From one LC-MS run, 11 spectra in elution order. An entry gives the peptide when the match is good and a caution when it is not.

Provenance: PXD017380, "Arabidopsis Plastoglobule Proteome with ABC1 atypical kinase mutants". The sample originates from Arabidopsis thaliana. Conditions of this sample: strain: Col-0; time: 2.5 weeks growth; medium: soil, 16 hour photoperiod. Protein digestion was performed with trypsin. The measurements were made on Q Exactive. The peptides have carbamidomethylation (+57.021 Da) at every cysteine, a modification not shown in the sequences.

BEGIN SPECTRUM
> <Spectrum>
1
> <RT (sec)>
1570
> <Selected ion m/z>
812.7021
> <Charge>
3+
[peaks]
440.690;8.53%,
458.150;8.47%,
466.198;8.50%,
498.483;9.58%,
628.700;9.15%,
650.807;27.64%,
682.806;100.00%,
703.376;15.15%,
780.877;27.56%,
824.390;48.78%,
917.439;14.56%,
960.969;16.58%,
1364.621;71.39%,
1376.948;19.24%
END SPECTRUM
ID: VDDGESSVSPVPSM[+15.9949]SGADSESRPK (confidence 90%)
Mass error: +3.5 ppm | Explained intensity: 76% | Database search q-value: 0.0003
What each peak is:
* 703.376 = y6+
* 1364.621 = y13+
* 682.806 = y13++
* 780.877 = y15++
* 824.390 = y16++
* 917.439 = y18++
* 960.969 = y19++

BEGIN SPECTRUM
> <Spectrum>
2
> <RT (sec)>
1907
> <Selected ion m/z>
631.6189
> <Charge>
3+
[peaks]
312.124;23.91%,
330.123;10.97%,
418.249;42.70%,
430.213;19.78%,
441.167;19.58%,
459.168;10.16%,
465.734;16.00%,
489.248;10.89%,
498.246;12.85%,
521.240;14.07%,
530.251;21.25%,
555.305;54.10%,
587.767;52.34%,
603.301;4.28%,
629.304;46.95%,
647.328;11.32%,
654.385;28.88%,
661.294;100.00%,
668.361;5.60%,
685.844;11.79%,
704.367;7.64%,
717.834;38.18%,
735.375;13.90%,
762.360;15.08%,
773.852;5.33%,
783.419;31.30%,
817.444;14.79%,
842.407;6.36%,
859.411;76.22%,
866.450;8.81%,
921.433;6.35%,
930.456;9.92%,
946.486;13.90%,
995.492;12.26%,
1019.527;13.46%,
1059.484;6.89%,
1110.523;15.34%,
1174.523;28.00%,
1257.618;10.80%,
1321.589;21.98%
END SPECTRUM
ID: EAEEIFDEM[+15.9949]EVHGVSR (confidence 90%)
Mass error: +4.8 ppm | Explained intensity: 71% | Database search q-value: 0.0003
What each peak is:
* 418.249 = y4+
* 555.305 = y5+
* 654.385 = y6+
* 783.419 = y7+
* 930.456 = y8+
* 465.734 = y8++
* 1059.484 = y9+
* 530.251 = y9++
* 1174.523 = y10+
* 587.767 = y10++
* 1321.589 = y11+
* 661.294 = y11++
* 717.834 = y12++
* 459.168 = b4+
* 866.450 = y8-CH4SO+
* 995.492 = y9-CH4SO+
* 521.240 = y9-H2O++
* 1110.523 = y10-CH4SO+
* 629.304 = y11-CH4SO++
* 685.844 = y12-CH4SO++
* 773.852 = y13-NH3++
* 312.124 = b3-H2O+
* 441.167 = b4-H2O+

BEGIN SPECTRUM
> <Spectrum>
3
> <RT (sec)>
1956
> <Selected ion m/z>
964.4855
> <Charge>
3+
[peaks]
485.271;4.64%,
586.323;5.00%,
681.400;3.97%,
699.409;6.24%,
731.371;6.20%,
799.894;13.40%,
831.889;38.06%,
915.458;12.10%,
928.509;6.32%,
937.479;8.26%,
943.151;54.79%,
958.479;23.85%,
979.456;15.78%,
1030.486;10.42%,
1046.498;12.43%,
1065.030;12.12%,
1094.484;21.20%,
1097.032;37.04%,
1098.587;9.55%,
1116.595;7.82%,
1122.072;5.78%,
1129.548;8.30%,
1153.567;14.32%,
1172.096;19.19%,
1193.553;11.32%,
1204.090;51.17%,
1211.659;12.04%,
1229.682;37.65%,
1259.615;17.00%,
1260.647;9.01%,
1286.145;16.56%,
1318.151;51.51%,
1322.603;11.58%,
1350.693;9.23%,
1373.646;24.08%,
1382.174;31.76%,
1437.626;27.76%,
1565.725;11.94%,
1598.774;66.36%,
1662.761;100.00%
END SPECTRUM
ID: KQDITITGASTLPKDEVDTM[+15.9949]VQEAER (confidence 99%)
Mass error: +4.0 ppm | Explained intensity: 96% | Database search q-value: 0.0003
What each peak is:
* 731.371 = y6+
* 979.456 = y8+
* 1094.484 = y9+
* 1193.553 = y10+
* 1322.603 = y11+
* 1437.626 = y12+
* 1565.725 = y13+
* 1662.761 = y14+
* 831.889 = y14++
* 1046.498 = y19++
* 1097.032 = y20++
* 1153.567 = y21++
* 1204.090 = y22++
* 1260.647 = y23++
* 1318.151 = y24++
* 1382.174 = y25++
* 485.271 = b4+
* 586.323 = b5+
* 699.409 = b6+
* 928.509 = b9+
* 1116.595 = b11+
* 1229.682 = b12+
* 915.458 = y8-CH4SO+
* 1030.486 = y9-CH4SO+
* 1129.548 = y10-CH4SO+
* 1598.774 = y14-CH4SO+
* 799.894 = y14-CH4SO++
* 1065.030 = y20-CH4SO++
* 1172.096 = y22-CH4SO++
* 1373.646 = y25-NH3++
* 681.400 = b6-H2O+
* 1098.587 = b11-H2O+
* 1211.659 = b12-H2O+
* 1122.072 = b21-NH3++
* 1286.145 = b24-NH3++
* 943.151 = precursor-CH4SO+++
* 958.479 = precursor-H2O+++

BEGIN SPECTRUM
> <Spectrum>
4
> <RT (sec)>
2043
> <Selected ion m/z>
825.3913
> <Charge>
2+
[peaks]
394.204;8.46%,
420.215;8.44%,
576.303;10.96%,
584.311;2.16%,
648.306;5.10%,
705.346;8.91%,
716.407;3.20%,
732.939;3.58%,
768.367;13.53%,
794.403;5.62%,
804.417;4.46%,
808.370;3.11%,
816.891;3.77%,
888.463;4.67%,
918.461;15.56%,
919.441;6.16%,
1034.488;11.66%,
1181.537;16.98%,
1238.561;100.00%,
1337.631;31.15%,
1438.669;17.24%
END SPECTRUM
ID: NPTVGFDDVEGVDSAK (confidence 99%)
Mass error: +6.1 ppm | Explained intensity: 77% | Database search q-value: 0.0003
What each peak is:
* 420.215 = y4+
* 576.303 = y6+
* 705.346 = y7+
* 804.417 = y8+
* 919.441 = y9+
* 1181.537 = y11+
* 1238.561 = y12+
* 1337.631 = y13+
* 1438.669 = y14+
* 768.367 = y15++

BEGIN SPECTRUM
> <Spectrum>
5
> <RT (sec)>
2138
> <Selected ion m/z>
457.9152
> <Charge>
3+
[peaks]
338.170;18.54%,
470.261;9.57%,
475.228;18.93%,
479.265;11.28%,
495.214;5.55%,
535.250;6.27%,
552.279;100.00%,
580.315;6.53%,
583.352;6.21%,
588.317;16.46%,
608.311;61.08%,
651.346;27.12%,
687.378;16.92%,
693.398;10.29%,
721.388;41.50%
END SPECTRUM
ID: LHVEELVDVYR (confidence 90%)
Mass error: +3.2 ppm | Explained intensity: 72% | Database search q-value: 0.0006
What each peak is:
* 552.279 = y4+
* 651.346 = y5+
* 479.265 = b4+
* 608.311 = b5+
* 721.388 = b6+
* 535.250 = y4-NH3+
* 693.398 = a6+

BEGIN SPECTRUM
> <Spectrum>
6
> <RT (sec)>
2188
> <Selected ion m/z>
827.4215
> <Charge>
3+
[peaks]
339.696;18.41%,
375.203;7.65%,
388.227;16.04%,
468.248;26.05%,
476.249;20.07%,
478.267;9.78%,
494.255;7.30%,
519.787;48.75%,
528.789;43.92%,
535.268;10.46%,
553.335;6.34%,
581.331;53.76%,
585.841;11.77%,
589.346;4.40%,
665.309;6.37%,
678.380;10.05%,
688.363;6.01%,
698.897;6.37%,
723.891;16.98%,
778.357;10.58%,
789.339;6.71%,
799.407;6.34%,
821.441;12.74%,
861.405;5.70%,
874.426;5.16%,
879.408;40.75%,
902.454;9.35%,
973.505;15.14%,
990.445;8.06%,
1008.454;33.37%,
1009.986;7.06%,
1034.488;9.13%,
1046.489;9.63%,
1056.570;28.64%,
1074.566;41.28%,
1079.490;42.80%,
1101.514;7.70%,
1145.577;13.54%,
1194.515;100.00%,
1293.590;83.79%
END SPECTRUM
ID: IPAEAVPPPTTIVDAETNEASETK (confidence 90%)
Mass error: +3.9 ppm | Explained intensity: 61% | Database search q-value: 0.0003
What each peak is:
* 535.268 = y5+
* 778.357 = y7+
* 879.408 = y8+
* 1008.454 = y9+
* 1079.490 = y10+
* 1194.515 = y11+
* 1293.590 = y12+
* 581.331 = b6+
* 678.380 = b7+
* 1074.566 = b11+
* 861.405 = y8-H2O+
* 990.445 = y9-H2O+
* 1056.570 = b11-H2O+
* 553.335 = a6+
* 468.248 = internal PAEAV

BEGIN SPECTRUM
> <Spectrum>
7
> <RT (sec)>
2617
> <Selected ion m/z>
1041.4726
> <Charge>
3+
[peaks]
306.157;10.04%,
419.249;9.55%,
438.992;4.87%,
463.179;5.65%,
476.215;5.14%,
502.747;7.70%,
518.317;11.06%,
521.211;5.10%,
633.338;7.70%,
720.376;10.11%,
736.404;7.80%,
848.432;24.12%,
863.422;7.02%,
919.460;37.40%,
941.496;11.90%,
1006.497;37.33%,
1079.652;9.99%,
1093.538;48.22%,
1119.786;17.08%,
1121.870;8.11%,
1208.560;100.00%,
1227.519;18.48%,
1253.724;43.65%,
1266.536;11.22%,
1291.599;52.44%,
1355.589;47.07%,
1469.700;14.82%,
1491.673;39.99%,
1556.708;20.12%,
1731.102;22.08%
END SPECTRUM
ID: QM[+15.9949]VTTFGMSDIGPWSLM[+15.9949]DSSAQSDVIMR (confidence 55%); else QMVTTFGM[+15.9949]SDIGPWSLM[+15.9949]DSSAQSDVIMR (confidence 30%)
The peaks do not settle the modification site.
What each peak is, taking the likeliest candidate:
* 306.157 = y2+
* 419.249 = y3+
* 518.317 = y4+
* 633.338 = y5+
* 720.376 = y6+
* 848.432 = y7+
* 919.460 = y8+
* 1006.497 = y9+
* 1093.538 = y10+
* 1208.560 = y11+
* 1355.589 = y12+
* 476.215 = b4+
* 1227.519 = b11+
* 1291.599 = y12-CH4SO+
* 1266.536 = b12-H2O+

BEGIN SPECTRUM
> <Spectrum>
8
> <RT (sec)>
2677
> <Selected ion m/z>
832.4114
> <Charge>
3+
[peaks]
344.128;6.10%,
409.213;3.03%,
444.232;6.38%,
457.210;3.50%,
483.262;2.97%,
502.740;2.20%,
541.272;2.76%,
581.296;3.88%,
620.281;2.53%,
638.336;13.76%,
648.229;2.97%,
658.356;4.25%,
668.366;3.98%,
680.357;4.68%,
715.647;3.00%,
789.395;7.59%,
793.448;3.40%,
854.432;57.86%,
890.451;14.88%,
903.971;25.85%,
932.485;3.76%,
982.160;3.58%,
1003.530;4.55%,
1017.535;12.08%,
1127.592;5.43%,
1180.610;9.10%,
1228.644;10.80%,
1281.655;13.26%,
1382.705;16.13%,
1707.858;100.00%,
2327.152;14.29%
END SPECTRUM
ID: TMNDGGIVPDLTTYSHLVETFGK (confidence 90%)
Mass error: +3.0 ppm | Explained intensity: 67% | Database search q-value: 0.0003
What each peak is:
* 581.296 = y5+
* 680.357 = y6+
* 793.448 = y7+
* 1017.535 = y9+
* 1180.610 = y10+
* 1281.655 = y11+
* 1382.705 = y12+
* 1707.858 = y15+
* 854.432 = y15++
* 903.971 = y16++

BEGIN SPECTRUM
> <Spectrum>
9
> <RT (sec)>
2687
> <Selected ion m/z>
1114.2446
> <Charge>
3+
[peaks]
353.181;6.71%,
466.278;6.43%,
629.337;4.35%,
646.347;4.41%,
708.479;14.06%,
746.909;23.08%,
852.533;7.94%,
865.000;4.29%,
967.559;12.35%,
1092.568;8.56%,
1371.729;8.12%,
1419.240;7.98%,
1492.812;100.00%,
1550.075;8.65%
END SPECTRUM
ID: QQLLYPTWSATVEETTPGGSNIDGSPPLLIR (confidence 60%)
What each peak is:
* 708.479 = y6+
* 852.533 = y8+
* 967.559 = y9+
* 1492.812 = y15+
* 746.909 = y15++
* 353.181 = b3-NH3+
* 629.337 = b5-NH3+

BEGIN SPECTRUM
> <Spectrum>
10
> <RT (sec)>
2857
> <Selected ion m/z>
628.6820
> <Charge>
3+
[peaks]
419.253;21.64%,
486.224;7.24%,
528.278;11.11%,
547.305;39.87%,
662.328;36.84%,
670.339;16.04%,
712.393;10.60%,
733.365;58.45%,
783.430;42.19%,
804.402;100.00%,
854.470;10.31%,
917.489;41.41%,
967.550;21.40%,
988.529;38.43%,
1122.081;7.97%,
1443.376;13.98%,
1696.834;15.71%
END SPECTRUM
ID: LAAIGEDLLAIAADQPFR (confidence 90%)
Mass error: +4.7 ppm | Explained intensity: 80% | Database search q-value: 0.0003
What each peak is:
* 547.305 = y4+
* 662.328 = y5+
* 733.365 = y6+
* 804.402 = y7+
* 917.489 = y8+
* 988.529 = y9+
* 670.339 = b7+
* 783.430 = b8+
* 967.550 = b10+

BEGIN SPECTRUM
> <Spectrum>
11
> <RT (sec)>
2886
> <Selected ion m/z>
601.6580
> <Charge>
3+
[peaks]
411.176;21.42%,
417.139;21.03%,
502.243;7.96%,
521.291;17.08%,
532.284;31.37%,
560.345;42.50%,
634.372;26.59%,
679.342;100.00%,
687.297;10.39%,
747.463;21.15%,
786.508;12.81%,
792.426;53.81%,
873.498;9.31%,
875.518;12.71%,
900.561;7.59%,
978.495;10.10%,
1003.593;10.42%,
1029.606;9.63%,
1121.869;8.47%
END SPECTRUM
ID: DTLANDGLQQLISSLSK (confidence 90%)
Mass error: +5.5 ppm | Explained intensity: 23% | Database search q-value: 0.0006
What each peak is:
* 521.291 = y5+
* 634.372 = y6+
* 747.463 = y7+
* 875.518 = y8+
* 1003.593 = y9+
* 687.297 = b7+